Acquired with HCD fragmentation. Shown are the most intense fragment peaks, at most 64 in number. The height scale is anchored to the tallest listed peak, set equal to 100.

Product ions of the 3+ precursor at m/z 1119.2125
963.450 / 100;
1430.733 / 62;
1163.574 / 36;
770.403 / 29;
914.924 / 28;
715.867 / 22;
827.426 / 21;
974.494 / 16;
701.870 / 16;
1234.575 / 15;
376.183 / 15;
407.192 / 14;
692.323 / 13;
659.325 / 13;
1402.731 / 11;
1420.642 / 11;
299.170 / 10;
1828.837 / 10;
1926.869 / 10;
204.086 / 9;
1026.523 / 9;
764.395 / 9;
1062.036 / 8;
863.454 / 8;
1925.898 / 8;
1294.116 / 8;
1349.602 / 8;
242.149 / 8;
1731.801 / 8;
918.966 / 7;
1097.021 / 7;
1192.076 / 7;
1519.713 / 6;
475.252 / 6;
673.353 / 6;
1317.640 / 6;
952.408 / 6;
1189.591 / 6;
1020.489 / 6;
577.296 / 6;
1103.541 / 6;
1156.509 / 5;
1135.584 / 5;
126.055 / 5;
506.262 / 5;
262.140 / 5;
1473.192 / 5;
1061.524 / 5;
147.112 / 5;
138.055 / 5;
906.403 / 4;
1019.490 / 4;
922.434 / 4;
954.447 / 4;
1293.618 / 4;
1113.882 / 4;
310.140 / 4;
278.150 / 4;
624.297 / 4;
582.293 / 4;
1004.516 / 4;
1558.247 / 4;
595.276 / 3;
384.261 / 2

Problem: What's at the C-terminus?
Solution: K, lysine.

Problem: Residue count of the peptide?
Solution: 30 residues.

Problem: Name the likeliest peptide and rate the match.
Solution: LQGLWQHYHPGLPPPDVADMEFGPPTVNDK
Est. probability: 99%

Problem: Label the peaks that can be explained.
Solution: y1 at 147.112, y2 at 262.140, y3 at 376.183, y4 at 475.252, y6 at 673.353, y7 at 770.403, y8 at 827.426, y9 at 974.494, y10 at 1103.541, y11 at 1234.575, y12 at 1349.602, y13 at 1420.642, y14 at 1519.713, y16 at 1731.801, y17 at 1828.837, y17++ at 914.924, y18 at 1925.898, y18++ at 963.450, y21++ at 1097.021, b2 at 242.149, b3 at 299.170, b7 at 863.454, b8 at 1026.523, b9 at 1163.574, b9++ at 582.293, b11 at 1317.640, b11++ at 659.325, b12 at 1430.733, b12++ at 715.867, b13++ at 764.395, b16++ at 918.966, b19++ at 1061.524, b23++ at 1293.618, y17-NH3++ at 906.403, y18-H2O++ at 954.447, a9 at 1135.584, a12 at 1402.731, internal PPD at 310.140, internal PPPD at 407.192, internal PPPDV at 506.262, internal PPPDVA at 577.296, internal PPDVAD at 595.276, internal PPTVND at 624.297, b23++ M+1 at 1294.116

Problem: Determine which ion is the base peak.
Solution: m/z 963.450: y18++, the last 18 residues (PPPDVADMEFGPPTVNDK), charge 2+.

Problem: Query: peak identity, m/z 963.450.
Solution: At m/z 963.450: y18++, corresponding to the last 18 residues (PPPDVADMEFGPPTVNDK), charge 2+.

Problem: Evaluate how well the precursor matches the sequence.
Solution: Computed m/z 1119.2117, giving +0.7 ppm error.

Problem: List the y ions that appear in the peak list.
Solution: y1, y2, y3, y4, y6, y7, y8, y9, y10, y11, y12, y13, y14, y16, y17, y18 and y21.